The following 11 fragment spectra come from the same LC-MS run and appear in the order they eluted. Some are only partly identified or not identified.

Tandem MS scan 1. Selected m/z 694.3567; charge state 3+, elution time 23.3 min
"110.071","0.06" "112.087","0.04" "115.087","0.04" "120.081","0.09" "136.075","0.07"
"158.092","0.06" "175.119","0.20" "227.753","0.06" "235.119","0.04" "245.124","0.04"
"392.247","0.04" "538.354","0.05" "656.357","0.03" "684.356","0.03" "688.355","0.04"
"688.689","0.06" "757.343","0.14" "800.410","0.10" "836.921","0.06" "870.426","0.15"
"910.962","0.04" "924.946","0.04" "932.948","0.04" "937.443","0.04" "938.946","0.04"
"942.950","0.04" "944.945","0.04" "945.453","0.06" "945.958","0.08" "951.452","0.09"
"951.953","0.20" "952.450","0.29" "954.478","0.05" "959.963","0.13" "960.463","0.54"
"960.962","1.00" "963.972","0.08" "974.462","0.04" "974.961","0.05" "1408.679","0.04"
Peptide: (+304.21)-SYTSGPGSR(+14.02)ISSSSFSR
Chance of being right: 85%
Other candidates: something unlisted - 15%
PTMs: a TMTpro tag on the N-terminus and methylation on R9; Monoisotopic mass: 2080.0510 Da; Error: -1.3 ppm; Neutral mass: 2080.048 Da
Assigned peaks: 175.12 is y1, 757.34 is y7, 870.43 is y8, 392.25 is b1, 656.36 is b3, 800.41 is b5, 954.48 is b7, 836.92 is b14 2+, 158.09 is y1-NH3, 245.12 is y2-NH3, 1408.68 is y14-NH3, 945.45 is b16-NH3 2+, 688.36 is parent-H2O 3+, 688.69 is parent-NH3 3+, 112.09 is R-NH3 immonium, 120.08 is F immonium, 136.08 is Y immonium, 945.96 is b16-NH3 2+ isotope

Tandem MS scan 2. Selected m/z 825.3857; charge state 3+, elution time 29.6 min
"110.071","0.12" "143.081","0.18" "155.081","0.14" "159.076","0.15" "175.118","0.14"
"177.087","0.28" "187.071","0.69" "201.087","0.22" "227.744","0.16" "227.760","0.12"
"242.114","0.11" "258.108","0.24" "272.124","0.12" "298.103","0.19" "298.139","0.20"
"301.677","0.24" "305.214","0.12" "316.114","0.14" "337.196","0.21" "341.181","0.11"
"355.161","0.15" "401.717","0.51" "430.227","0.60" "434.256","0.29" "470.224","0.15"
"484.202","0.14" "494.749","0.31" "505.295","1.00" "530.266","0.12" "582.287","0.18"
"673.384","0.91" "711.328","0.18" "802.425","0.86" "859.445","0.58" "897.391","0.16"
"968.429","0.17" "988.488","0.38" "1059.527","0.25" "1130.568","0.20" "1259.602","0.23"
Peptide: (+304.21)-EAPAEGEAAEPGSPTAAEGEAASA
Chance of being right: 90%
Other candidates: nothing close
PTMs: a TMTpro tag on the N-terminus; Monoisotopic mass: 2473.1417 Da; Error: -2.6 ppm; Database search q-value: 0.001; Neutral mass: 2473.135 Da
Assigned peaks: 177.09 is y2, 434.26 is b1, 505.30 is b2, 673.38 is b4, 802.43 is b5, 859.45 is b6, 988.49 is b7, 1059.53 is b8, 1130.57 is b9, 1259.60 is b10, 159.08 is y2-H2O, 143.08 is AA internal, 155.08 is PG internal, 187.07 is EG internal, 201.09 is AE internal, 242.11 is PGS internal, 258.11 is AEG internal, 272.12 is EAA internal, 298.10 is EGE-H2O internal, 298.14 is PAE internal, 316.11 is EGE internal, 341.18 is PTAA internal, 355.16 is PAEG internal, 470.22 is PTAAE internal, 484.20 is PAEGE internal, 305.21 is intact tag

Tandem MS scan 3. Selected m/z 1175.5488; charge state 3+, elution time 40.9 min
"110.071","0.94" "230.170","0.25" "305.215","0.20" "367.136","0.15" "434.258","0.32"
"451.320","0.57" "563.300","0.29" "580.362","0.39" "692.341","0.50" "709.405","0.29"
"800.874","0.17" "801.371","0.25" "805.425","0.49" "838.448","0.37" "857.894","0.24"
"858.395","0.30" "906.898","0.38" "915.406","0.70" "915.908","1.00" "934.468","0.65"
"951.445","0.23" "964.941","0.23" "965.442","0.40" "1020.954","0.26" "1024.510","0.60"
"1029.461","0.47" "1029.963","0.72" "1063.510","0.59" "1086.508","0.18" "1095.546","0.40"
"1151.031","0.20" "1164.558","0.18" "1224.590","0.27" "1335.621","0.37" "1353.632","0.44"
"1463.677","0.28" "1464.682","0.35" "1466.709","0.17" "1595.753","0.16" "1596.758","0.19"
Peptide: (+304.21)-EEELEETGNQHNDVEIEEAGEEEEK(+304.21) isolated at M+1
Chance of being right: 90%
Other candidates: nothing close
PTMs: a TMTpro tag on the N-terminus and a TMTpro tag on K25; Monoisotopic mass: 3522.6255 Da; Neutral mass: 3523.625 Da (M+1 peak)
Assigned peaks: 451.32 is y1, 580.36 is y2, 709.41 is y3, 838.45 is y4, 1024.51 is y6, 1095.55 is y7, 1224.59 is y8, 1353.63 is y9, 1466.71 is y10, 1595.75 is y11, 434.26 is b1, 563.30 is b2, 692.34 is b3, 805.43 is b4, 934.47 is b5, 1063.51 is b6, 1164.56 is b7, 1335.62 is b9, 1463.68 is b10, 800.87 is b11 2+, 857.89 is b12 2+, 915.41 is b13 2+, 964.94 is b14 2+, 1029.46 is b15 2+, 906.90 is b13-NH3 2+, 1020.95 is b15-NH3 2+, 367.14 is HND internal, 110.07 is H immonium, 305.22 is intact tag, 801.37 is b11 2+ isotope, 858.40 is b12 2+ isotope, 915.91 is b13 2+ isotope, 965.44 is b14 2+ isotope, 1029.96 is b15 2+ isotope, 1464.68 is b10 isotope, 1596.76 is y11 isotope

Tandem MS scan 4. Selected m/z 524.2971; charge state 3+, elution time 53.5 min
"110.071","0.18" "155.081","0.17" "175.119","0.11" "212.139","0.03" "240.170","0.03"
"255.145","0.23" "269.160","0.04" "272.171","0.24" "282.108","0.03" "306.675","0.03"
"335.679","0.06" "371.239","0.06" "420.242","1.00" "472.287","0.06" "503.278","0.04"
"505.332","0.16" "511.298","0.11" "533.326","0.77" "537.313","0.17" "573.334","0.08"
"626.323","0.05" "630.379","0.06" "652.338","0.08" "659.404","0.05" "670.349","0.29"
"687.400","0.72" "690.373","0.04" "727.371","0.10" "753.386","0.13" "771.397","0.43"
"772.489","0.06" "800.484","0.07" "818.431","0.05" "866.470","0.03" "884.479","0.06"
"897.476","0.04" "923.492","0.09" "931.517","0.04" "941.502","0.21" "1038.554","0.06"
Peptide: (+304.21)-DIPGLTD(-18.01)TTVPR
Chance of being right: 70%
Other candidates: (+304.21)-DIPGLTDT(-18.01)TVPR - 20%
Neutral mass: 1569.869 Da
Assigned peaks (first sequence): 175.12 is y1, 272.17 is y2, 371.24 is y3, 472.29 is y4, 573.33 is y5, 670.35 is y6, 335.68 is y6 2+, 771.40 is y7, 884.48 is y8, 941.50 is y9, 1038.55 is y10, 420.24 is b1, 533.33 is b2, 630.38 is b3, 687.40 is b4, 800.48 is b5, 255.15 is y2-NH3, 652.34 is y6-H2O, 753.39 is y7-H2O, 866.47 is y8-H2O, 923.49 is y9-H2O, 505.33 is a2, 659.40 is a4, 772.49 is a5, 155.08 is PG internal

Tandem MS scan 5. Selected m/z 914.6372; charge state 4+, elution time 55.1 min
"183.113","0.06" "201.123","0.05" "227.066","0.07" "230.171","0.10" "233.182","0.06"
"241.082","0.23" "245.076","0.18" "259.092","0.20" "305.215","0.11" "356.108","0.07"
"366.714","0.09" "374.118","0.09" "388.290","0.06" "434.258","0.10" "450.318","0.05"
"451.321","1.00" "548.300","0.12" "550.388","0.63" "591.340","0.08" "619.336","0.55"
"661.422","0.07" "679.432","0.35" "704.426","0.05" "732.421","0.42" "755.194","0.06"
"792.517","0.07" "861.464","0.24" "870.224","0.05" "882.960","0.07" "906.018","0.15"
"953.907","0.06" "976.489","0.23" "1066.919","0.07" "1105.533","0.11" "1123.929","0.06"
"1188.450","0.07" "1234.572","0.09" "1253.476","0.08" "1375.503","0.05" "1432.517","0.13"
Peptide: (+304.21)-ENAIEDEEEEEEEDDDEEEDDLEVK(+304.21) and a sodium ion in place of a proton (+21.982 Da), position not fixed by the fragments
Chance of being right: 90%
Other candidates: nothing close
Neutral mass: 3654.520 Da
Assigned peaks: 451.32 is y1, 550.39 is y2, 679.43 is y3, 792.52 is y4, 434.26 is b1, 548.30 is b2, 619.34 is b3, 732.42 is b4, 861.46 is b5, 976.49 is b6, 1105.53 is b7, 1234.57 is b8, 661.42 is y3-H2O, 591.34 is a3, 704.43 is a4, 227.07 is ED-H2O internal, 241.08 is EE-H2O internal, 245.08 is ED internal, 259.09 is EE internal, 356.11 is EDE-H2O internal, 374.12 is EDE internal, 305.22 is intact tag

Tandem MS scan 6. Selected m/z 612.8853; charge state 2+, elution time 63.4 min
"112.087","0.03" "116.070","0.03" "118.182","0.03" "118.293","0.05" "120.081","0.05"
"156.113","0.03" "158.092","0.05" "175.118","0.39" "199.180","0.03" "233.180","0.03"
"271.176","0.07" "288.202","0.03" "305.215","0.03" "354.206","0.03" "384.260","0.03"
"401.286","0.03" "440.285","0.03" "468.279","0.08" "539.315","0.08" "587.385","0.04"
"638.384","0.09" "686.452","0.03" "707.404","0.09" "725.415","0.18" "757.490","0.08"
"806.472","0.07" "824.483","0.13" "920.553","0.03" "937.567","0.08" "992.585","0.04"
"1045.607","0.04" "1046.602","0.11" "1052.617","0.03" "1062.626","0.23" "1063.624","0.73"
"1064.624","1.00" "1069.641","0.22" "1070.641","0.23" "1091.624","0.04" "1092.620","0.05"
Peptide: (+304.21)-YAVSVLLR
Chance of being right: 99%
Other candidates: nothing close
PTMs: a TMTpro tag on the N-terminus; Monoisotopic mass: 1223.7562 Da; Error: -0.2 ppm; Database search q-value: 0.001; Neutral mass: 1223.756 Da
Assigned peaks: 175.12 is y1, 288.20 is y2, 401.29 is y3, 587.39 is y5, 686.45 is y6, 757.49 is y7, 468.28 is b1, 539.32 is b2, 638.38 is b3, 725.42 is b4, 824.48 is b5, 937.57 is b6, 158.09 is y1-NH3, 271.18 is y2-NH3, 384.26 is y3-NH3, 707.40 is b4-H2O, 806.47 is b5-H2O, 440.29 is a1, 112.09 is R-NH3 immonium, 305.22 is intact tag

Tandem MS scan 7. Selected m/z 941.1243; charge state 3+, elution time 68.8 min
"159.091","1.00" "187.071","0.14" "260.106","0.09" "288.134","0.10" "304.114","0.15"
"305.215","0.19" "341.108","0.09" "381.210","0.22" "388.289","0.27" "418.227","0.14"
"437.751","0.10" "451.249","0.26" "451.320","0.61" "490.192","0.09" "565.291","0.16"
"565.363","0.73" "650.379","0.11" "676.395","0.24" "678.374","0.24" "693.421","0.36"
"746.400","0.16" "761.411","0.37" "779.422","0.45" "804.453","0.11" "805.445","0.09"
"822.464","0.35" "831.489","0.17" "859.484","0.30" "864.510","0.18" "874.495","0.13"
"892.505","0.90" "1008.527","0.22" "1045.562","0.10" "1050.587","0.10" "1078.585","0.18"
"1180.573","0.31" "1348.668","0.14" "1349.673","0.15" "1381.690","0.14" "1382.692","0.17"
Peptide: (+304.21)-DNLTLW(+31.99)TSDMQGDGEEQNK(+304.21)
Chance of being right: 35%
Other candidates: something unlisted - 65%
Neutral mass: 2820.351 Da
Assigned peaks: 451.32 is y1, 565.36 is y2, 693.42 is y3, 822.46 is y4, 1008.53 is y6, 1180.57 is y8, 676.40 is y3-NH3, 804.45 is y4-H2O, 805.45 is y4-NH3, 187.07 is GE internal, 260.11 is MQ internal, 304.11 is TSD internal, 159.09 is W immonium, 305.22 is intact tag

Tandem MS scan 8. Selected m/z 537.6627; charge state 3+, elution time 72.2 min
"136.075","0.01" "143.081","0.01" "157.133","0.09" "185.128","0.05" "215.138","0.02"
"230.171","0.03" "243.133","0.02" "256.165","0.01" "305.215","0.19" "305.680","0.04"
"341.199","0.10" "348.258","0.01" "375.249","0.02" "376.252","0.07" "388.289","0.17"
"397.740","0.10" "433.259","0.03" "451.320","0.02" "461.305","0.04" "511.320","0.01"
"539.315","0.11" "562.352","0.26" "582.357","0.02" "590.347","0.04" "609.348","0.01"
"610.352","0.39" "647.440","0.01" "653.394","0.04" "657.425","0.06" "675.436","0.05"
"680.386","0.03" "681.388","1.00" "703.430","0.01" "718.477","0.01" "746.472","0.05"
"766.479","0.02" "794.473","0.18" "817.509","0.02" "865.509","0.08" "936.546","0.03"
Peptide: (+304.21)-AYAALAALE(-18.01)K(+304.21)
Chance of being right: 90%
Other candidates: nothing close
PTMs: a TMTpro tag on the N-terminus, dehydration on E9 and a TMTpro tag on K10; Monoisotopic mass: 1609.9689 Da; Error: -1.6 ppm; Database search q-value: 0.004; Neutral mass: 1609.966 Da
Assigned peaks: 451.32 is y1, 562.35 is y2, 675.44 is y3, 746.47 is y4, 817.51 is y5, 376.25 is b1, 539.32 is b2, 610.35 is b3, 681.39 is b4, 794.47 is b5, 865.51 is b6, 936.55 is b7, 657.43 is y3-H2O, 348.26 is a1, 511.32 is a2, 582.36 is a3, 653.39 is a4, 766.48 is a5, 143.08 is AA internal, 157.13 is AL-CO internal, 185.13 is AL internal, 256.17 is AAL internal, 136.08 is Y immonium, 305.22 is intact tag

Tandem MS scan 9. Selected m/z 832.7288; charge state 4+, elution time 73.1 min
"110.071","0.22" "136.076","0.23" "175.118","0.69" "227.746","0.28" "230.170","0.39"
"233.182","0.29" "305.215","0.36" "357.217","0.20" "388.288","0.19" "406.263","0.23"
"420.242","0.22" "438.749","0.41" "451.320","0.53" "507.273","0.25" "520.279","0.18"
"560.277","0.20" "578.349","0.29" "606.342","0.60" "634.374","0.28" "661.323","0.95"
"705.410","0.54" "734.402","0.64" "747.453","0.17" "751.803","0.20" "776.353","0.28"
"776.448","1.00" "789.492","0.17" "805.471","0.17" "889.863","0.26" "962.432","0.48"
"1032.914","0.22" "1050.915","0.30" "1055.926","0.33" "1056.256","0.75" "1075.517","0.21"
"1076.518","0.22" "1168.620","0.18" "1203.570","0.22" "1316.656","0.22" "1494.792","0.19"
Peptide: (+304.21)-TVEINGEK(+304.21)VK(+304.21)LQIWDTAGQER isolated at M+1
Chance of being right: 90%
Other candidates: (+304.21)-TVEIN(+0.98)GEK(+304.21)VK(+304.21)LQIWDTAGQER - 5%
PTMs: a TMTpro tag on the N-terminus, a TMTpro tag on K8 and a TMTpro tag on K10; Monoisotopic mass: 3325.8816 Da; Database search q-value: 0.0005; Neutral mass: 3326.886 Da (M+1 peak)
Assigned peaks (first sequence): 175.12 is y1, 560.28 is y5, 661.32 is y6, 776.35 is y7, 962.43 is y8, 1075.52 is y9, 1203.57 is y10, 1316.66 is y11, 406.26 is b1, 634.37 is b3, 747.45 is b4, 305.22 is intact tag, 1076.52 is y9 isotope

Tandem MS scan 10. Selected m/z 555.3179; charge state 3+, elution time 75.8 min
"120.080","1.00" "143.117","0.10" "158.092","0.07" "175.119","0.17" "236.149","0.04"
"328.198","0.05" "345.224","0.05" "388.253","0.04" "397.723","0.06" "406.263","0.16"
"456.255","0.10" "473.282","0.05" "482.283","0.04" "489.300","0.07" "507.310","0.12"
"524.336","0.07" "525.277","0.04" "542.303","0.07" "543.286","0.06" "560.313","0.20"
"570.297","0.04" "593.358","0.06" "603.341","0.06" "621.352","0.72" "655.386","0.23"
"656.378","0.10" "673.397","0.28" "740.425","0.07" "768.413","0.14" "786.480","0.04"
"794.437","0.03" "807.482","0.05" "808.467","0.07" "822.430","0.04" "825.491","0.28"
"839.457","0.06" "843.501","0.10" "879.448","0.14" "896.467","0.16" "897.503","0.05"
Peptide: unidentified
Neutral mass: 1662.932 Da

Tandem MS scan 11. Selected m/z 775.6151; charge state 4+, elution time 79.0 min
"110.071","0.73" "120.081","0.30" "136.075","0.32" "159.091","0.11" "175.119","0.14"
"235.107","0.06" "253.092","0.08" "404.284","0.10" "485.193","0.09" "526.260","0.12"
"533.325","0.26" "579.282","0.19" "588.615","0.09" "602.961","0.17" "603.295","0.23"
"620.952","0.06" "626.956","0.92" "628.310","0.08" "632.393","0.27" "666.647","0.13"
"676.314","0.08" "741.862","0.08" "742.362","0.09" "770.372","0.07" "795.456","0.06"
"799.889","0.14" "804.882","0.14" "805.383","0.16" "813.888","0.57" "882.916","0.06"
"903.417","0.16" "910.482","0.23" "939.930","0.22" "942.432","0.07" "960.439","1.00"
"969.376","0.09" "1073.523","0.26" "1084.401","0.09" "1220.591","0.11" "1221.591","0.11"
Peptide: (+304.21)-VEVYDWDRDGSHDFIGEFTTSYR isolated at M+1
Chance of being right: 98%
Other candidates: nothing close
PTMs: a TMTpro tag on the N-terminus; Monoisotopic mass: 3097.4378 Da; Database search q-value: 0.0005; Neutral mass: 3098.431 Da (M+1 peak)
Assigned peaks: 175.12 is y1, 526.26 is y4, 903.42 is y7, 960.44 is y8, 1073.52 is y9, 1220.59 is y10, 404.28 is b1, 533.33 is b2, 632.39 is b3, 795.46 is b4, 910.48 is b5, 741.86 is b9 2+, 770.37 is b10 2+, 813.89 is b11 2+, 588.62 is b12 3+, 939.93 is b13 2+, 626.96 is b13 3+, 942.43 is y8-H2O, 804.88 is b11-H2O 2+, 253.09 is HD internal, 110.07 is H immonium, 120.08 is F immonium, 136.08 is Y immonium, 159.09 is W immonium, 742.36 is b9 2+ isotope, 805.38 is b11-H2O 2+ isotope, 1221.59 is y10 isotope

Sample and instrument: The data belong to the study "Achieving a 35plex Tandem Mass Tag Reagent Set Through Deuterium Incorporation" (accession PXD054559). Sample source (organism): Homo sapiens. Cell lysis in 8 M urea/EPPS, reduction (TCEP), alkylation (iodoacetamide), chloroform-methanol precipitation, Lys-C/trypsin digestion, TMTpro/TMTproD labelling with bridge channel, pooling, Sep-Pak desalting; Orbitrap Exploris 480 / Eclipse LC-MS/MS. Conditions of this sample: material: cells. Enzyme: trypsin. Note that fragmentation was by HCD.